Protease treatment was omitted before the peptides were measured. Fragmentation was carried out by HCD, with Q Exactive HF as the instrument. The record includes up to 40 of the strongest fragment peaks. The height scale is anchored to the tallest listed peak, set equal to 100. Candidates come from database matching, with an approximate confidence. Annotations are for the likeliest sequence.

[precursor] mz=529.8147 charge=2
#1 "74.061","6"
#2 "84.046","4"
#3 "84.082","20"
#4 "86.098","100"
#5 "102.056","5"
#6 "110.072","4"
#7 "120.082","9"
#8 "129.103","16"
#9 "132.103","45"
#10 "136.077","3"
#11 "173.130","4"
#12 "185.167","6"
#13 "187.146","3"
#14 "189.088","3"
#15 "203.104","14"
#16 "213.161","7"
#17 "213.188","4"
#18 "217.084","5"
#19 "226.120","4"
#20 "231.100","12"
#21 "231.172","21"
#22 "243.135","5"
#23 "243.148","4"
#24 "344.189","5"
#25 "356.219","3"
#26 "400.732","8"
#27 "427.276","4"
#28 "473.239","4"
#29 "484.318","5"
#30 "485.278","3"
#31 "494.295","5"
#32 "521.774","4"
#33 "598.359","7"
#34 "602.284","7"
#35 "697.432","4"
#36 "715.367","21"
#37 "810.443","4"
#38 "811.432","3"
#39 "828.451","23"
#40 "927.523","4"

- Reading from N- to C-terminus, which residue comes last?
  Leucine or isoleucine, i.e. L/I.

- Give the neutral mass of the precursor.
  Neutral mass: 1057.615 Da; formula: (m/z − 1.00728) × 2.

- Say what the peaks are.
  132.103 (y1 +L) | 231.172 (y2 +V) | 231.100 (b2 +TE) | 473.239 (b4 +NK) | 602.284 (b5 +E) | 715.367 (b6 +L) | 828.451 (b7 +L) | 927.523 (b8 +V) | 213.161 (y2-18) | 810.443 (b7-18) | 811.432 (b7-17) | 74.061 (a1) | 203.104 (a2) | 243.135 (EL internal) | 243.148 (NK internal) | 356.219 (ELL internal) | 484.318 (KELL internal) | 485.278 (NKEL internal) | 84.046 (imm(E-18)) | 84.082 (imm(K-17)) | 86.098 (imm(L/I)) | 102.056 (imm(E))

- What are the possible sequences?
  TENKELLVL
Match confidence: confident
Lower-ranked matches: none

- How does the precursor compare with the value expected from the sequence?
  +12.2 ppm, based on a calculated m/z of 529.8082.

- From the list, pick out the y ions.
  y1 and y2.

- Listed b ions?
  b2, b4, b5, b6, b7 and b8.

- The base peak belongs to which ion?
  mz=86.098; ion=imm(L/I); description=the immonium ion of leucine or isoleucine